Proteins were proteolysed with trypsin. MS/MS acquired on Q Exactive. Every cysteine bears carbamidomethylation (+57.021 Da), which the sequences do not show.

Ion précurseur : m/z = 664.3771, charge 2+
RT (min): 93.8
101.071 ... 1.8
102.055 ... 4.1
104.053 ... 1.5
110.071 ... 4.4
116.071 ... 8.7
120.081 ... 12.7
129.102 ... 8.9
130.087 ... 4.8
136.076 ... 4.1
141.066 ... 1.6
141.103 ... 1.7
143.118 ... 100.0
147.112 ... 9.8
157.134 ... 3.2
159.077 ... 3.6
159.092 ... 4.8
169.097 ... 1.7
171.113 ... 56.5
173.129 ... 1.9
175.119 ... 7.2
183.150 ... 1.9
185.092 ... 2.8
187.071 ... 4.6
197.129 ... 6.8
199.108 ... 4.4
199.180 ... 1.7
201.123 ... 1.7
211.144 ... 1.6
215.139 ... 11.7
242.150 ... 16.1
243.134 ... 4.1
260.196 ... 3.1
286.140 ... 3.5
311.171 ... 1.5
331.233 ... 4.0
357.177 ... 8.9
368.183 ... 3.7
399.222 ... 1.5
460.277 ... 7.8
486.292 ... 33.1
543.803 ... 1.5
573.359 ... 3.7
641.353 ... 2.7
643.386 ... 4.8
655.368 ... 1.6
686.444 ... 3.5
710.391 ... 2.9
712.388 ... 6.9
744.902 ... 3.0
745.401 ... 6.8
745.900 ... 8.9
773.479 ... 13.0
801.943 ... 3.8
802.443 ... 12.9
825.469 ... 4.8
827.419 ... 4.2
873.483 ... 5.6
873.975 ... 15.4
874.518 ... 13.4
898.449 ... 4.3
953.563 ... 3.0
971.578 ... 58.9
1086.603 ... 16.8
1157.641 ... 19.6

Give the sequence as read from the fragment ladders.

Since the precursor at m/z 664.3771 has charge 2+, its neutral mass is 1326.740 Da.

y ions in order from the C-terminus, measured from water plus a proton (19.018):
y1 147.112: +128.094 = K
y2 260.196: +113.084 = L/I
y3 331.233: +71.037 = A
y4 460.277: +129.044 = E
y5 573.359: +113.082 = L/I
y6 686.444: +113.085 = L/I
y7 773.479: +87.035 = S
y8 874.518: +101.039 = T
y9 971.578: +97.060 = P
y10 1086.603: +115.025 = D
y11 1157.641: +71.038 = A
Last y ion to whole peptide (MH+): 170.11 = possibly A + V, or G + L/I

The b-ion series, read from the N-terminus, with a start of 1.007 (one proton):
b2 171.113: +170.106 = possibly A + V, or G + L/I
b3 242.150: +71.037 = A
b4 357.177: +115.027 = D

Putting the steps together: [170.106]ADPTSLLEALK. This is not a full sequence. Each L may be isoleucine.

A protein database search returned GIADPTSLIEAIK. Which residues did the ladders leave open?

Gap 170.106 -> GI (170.106)
The whole peptide comes to 1326.739 Da, against 1326.740 measured.

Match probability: 0.99
Peak labels:
- y1 +K, 147.11
- y2 +I, 260.20
- y3 +A, 331.23
- y4 +E, 460.28
- y5 +I, 573.36
- y6 +L, 686.44
- y7 +S, 773.48
- y8 +T, 874.52
- y9 +P, 971.58
- y9++, 486.29
- y10 +D, 1086.60
- y10++, 543.80
- y11 +A, 1157.64
- b2 +GI, 171.11
- b3 +A, 242.15
- b4 +D, 357.18
- y1-H2O, 129.10
- y1-NH3, 130.09
- y9-H2O, 953.56
- a2, 143.12
- precursor-H2O++, 655.37
- internal AD-CO, 159.08
- internal SL-CO, 173.13
- internal AD, 187.07
- internal PT, 199.11
- internal SL, 201.12
- internal IE-CO, 215.14
- internal IE, 243.13
- internal PTS, 286.14
- internal PTSL, 399.22
- internal PTSLIE, 641.35
- imm E, 102.06